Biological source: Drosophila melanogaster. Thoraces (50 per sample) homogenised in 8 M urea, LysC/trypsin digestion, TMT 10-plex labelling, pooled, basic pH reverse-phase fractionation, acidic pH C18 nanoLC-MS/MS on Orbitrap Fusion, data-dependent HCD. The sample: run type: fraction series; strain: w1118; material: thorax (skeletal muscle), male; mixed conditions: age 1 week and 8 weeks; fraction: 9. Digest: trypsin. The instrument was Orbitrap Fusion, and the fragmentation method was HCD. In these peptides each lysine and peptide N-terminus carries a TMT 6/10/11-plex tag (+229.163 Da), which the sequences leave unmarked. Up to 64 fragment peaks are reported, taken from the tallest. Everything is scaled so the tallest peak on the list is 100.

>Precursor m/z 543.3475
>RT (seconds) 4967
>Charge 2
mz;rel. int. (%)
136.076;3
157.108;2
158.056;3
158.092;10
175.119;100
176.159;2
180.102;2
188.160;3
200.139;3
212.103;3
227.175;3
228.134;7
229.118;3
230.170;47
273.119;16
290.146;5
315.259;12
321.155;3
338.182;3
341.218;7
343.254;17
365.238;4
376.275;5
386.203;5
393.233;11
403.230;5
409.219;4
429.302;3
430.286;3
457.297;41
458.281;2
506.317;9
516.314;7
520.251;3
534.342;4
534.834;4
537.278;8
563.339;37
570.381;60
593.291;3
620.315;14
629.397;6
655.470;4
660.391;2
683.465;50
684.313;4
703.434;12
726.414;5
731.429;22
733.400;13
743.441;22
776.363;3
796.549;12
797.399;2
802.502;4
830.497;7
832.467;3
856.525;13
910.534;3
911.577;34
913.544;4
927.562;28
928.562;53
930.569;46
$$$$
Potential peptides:
#1 LNILIDR | 99%
Modified residues: only the fixed ones
Elemental formula: C46[13C]4H89N12[15N]O13
Monoisotopic mass: 1084.6807 Da
Share of listed intensity explained: 59%
Species: Drosophila melanogaster
Order not shown by the fragments: none
Peak assignments:
175.119 y1
290.146 y2
403.230 y3
516.314 y4
629.397 y5
743.441 y6
343.254 b1
457.297 b2
570.381 b3
683.465 b4
796.549 b5
911.577 b6
157.108 y1-18
158.092 y1-17
273.119 y2-17
386.203 y3-17
726.414 y6-17
315.259 a1
429.302 a2
655.470 a4
534.342 prec-18^2+
534.834 prec-17^2+
200.139 internal NI-28
227.175 internal IL
228.134 internal NI
229.118 internal ID
341.218 internal NIL
230.170 tag ion
Looks chimeric with: YLGPAVLM[Oxidation]QAYR (3+), giving y2 338.182, y3 409.219, b2 506.317, y4 537.278, b3 563.339, b4 660.391, y5 684.313, b5 731.429, y6 797.399, b6 830.497